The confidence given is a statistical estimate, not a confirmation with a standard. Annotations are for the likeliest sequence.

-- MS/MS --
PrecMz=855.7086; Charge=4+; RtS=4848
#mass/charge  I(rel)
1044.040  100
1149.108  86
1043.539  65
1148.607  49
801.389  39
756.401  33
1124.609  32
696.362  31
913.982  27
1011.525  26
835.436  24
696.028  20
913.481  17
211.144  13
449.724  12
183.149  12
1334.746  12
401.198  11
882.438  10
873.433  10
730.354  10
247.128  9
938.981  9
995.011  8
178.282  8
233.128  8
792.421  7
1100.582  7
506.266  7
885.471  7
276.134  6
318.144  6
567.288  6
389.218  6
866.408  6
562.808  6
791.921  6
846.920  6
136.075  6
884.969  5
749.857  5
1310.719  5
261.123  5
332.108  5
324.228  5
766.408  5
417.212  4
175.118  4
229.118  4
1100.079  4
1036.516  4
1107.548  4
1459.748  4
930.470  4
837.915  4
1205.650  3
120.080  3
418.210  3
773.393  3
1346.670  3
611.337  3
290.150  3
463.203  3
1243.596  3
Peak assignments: 136.075 is immonium Y; 175.118 is y1; 183.149 is internal PL-CO; 211.144 is internal PL; 233.128 is internal PY-CO; 261.123 is internal PY; 318.144 is internal PYG; 324.228 is internal PLL; 401.198 is b8++; 417.212 is internal PYGV; 449.724 is b9++; 506.266 is b10++; 562.808 is b11++; 567.288 is b6; 611.337 is b12++; 696.028 is y20+++; 696.362 is internal PLREEA; 730.354 is b7; 756.401 is y14++; 773.393 is a8; 791.921 is y15++; 792.421 is y15++ isotope; 801.389 is b8; 835.436 is y16++; 884.969 is y17++; 885.471 is y17++ isotope; 913.481 is y18++; 913.982 is y18++ isotope; 995.011 is y19++; 1011.525 is b10; 1043.539 is y20++; 1044.040 is y20++ isotope; 1100.079 is y21++; 1100.582 is y21++ isotope; 1124.609 is b11; 1148.607 is y22++; 1149.108 is y22++ isotope; 1334.746 is b13
First choice: HTSGALYAPLLPLPYGVSAPGPGYAPLREEAVR (confidence 0.90)
Elemental formula: C158H243N41O44 | Error: +0.4 ppm | Cleavages seen: 15 of 32 | Organism: Homo sapiens | Order not fixed by the main ion series: H1-L6, P20-V32

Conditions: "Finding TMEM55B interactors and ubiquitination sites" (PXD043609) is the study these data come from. The sample analysed here came from Homo sapiens. enzyme=trypsin. Measured on Orbitrap Fusion Lumos (HCD).